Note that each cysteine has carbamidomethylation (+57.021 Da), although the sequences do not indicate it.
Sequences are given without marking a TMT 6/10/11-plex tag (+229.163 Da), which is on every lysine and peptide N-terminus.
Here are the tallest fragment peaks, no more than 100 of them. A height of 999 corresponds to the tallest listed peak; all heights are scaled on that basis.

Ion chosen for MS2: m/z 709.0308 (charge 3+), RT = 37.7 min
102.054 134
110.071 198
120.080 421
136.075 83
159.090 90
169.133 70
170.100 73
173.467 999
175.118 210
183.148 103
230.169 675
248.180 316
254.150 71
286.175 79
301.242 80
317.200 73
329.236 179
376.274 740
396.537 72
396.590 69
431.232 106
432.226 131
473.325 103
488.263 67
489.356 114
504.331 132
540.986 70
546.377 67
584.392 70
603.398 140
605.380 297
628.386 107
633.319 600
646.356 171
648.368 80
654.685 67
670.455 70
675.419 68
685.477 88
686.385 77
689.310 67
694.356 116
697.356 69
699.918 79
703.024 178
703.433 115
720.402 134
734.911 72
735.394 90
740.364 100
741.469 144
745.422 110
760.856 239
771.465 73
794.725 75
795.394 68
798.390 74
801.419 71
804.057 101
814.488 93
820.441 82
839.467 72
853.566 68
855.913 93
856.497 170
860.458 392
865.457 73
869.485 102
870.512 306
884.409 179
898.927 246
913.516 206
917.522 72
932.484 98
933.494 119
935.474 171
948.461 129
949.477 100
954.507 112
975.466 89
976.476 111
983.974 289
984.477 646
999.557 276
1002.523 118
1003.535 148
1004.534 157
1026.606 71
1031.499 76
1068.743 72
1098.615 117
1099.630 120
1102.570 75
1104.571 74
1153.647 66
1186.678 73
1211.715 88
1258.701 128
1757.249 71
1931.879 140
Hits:
* VSTEVDAAFSFDTQK with a sodium ion in place of a proton (+21.982 Da) (unlocalised) (0.90)
Protein match: Transaldolase (CTHT_0013420, G0S1F6)
Precursor neutral mass: 2124.071 Da
Peak assignments:
376.274,y1
504.331,y2
605.380,y3
976.476,y6
633.319,y9^2+
740.364,y11^2+
898.927,y14^2+
329.236,b1
646.356,b4
745.422,b5
860.458,b6
1002.523,b8
301.242,a1
703.024,precursor-H2O^3+
102.054,Imm-E
120.080,Imm-F
230.169,cleaved tag
1003.535,b8 isotope
1004.534,b8 2nd isotope

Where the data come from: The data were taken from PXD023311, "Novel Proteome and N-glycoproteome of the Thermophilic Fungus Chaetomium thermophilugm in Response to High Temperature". Organism: Thermochaetoides thermophila. Conditions of this sample: strain: CGMCC 3.17990; material: mycelium; medium: CCM medium; time: 3 days growth; temperature: 30, 50 and 55 °C mixed in one TMT set; fraction: 15. Cleavage enzyme: trypsin. Peptides were fragmented with HCD and the spectra were recorded on Q Exactive Plus.